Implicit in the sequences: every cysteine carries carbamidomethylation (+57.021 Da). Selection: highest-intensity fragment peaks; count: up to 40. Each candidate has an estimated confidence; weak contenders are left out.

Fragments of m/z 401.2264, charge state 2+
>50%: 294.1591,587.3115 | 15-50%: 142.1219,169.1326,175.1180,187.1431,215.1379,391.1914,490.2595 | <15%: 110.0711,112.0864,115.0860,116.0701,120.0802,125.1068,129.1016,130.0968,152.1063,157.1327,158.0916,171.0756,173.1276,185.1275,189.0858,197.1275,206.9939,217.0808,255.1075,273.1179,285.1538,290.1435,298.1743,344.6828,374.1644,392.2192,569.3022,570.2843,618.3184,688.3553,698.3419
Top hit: ITPVTDR (99%)
Calculated mass: 800.4392 Da | Error: -1.2 ppm | Matched intensity: 80% | Backbone bonds with an ion: 6 of 6 | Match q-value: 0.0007 | From protein: Proteasome subunit beta (Bma-pbs-1, A0A1P6BLH3) | Protein's organism: Brugia malayi | Order not fixed by the main ion series: none
Assigned peaks:
imm(R-NH3): 112.0864
y1-NH3: 158.0916
y1: 175.1180
a2: 187.1431
TD-CO internal: 189.0858
b2-H2O: 197.1275
b2: 215.1379
TD internal: 217.0808
y2-NH3: 273.1179
y5-H2O^2+: 285.1538
y2: 290.1435
y5^2+: 294.1591
TPV internal: 298.1743
y6^2+: 344.6828
y3-NH3: 374.1644
y3: 391.1914
precursor-H2O^2+: 392.2192
y4: 490.2595
y5-H2O: 569.3022
y5-NH3: 570.2843
y5: 587.3115
y6: 688.3553

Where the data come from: Sample: Brugia malayi. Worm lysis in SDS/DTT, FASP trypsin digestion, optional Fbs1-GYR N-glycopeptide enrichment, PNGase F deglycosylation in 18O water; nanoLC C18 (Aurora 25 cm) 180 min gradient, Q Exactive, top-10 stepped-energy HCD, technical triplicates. The sample: material: whole worms; time: adult female; treatment: PNGase F deglycosylation in 18O water; extract: total tryptic peptides (no enrichment). The digest was prepared with trypsin. Acquired on Q Exactive with HCD.